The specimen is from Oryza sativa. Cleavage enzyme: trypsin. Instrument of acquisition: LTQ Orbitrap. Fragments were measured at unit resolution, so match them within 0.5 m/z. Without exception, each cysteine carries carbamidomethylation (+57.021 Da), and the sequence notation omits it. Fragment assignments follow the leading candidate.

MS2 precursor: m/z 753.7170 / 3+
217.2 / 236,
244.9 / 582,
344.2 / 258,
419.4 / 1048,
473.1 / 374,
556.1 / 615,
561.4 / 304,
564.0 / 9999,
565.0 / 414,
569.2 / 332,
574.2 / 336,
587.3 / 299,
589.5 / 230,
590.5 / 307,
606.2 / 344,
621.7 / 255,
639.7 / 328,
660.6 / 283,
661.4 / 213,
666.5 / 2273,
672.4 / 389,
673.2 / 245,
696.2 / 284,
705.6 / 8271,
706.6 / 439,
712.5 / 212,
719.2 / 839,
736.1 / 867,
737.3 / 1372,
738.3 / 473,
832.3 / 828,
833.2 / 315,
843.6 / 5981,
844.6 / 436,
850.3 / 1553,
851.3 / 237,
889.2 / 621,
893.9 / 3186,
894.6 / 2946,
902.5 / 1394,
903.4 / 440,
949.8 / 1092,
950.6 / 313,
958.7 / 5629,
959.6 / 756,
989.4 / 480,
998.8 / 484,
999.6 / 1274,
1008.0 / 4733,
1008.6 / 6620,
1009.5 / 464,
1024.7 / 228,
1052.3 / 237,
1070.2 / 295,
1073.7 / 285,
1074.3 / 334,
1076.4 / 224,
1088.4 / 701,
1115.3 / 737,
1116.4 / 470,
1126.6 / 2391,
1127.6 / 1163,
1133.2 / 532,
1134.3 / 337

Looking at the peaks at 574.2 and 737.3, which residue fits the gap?
A residue mass of 163.1, that of tyrosine (Y), matches the observed gap of 163.1.

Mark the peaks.
712.5 -> y6, 1126.6 -> y10, 564.0 -> y10++, 705.6 -> y13++, 843.6 -> y15++, 893.9 -> y16++, 958.7 -> y17++, 1008.0 -> y18++, 1073.7 -> y19++, 344.2 -> b3, 473.1 -> b4, 574.2 -> b5, 737.3 -> b6, 850.3 -> b7, 666.5 -> y18-H2O+++, 719.2 -> b6-H2O, 832.3 -> b7-H2O, 217.2 -> a2, 949.8 -> y17-H2O++ or y17-NH3++, 999.6 -> b18-H2O++ or y18-NH3++, 738.3 -> b6 isotope, 833.2 -> b7-H2O isotope, 851.3 -> b7 isotope, 1127.6 -> y10 isotope

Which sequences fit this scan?
IMVETYIPADPGPYPQDKPK
Estimated probability: 99%
Lower-ranked matches: nothing close

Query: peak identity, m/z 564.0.
The m/z 564.0 peak is y10++, meaning the last 10 residues (PGPYPQDKPK), charge 2+.

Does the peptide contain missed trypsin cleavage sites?
Count: 0.

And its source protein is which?
Expressed protein (LOC_Os03g26960, Q10KF1), residues 858 to 877; number of other genes with the same peptide: 1.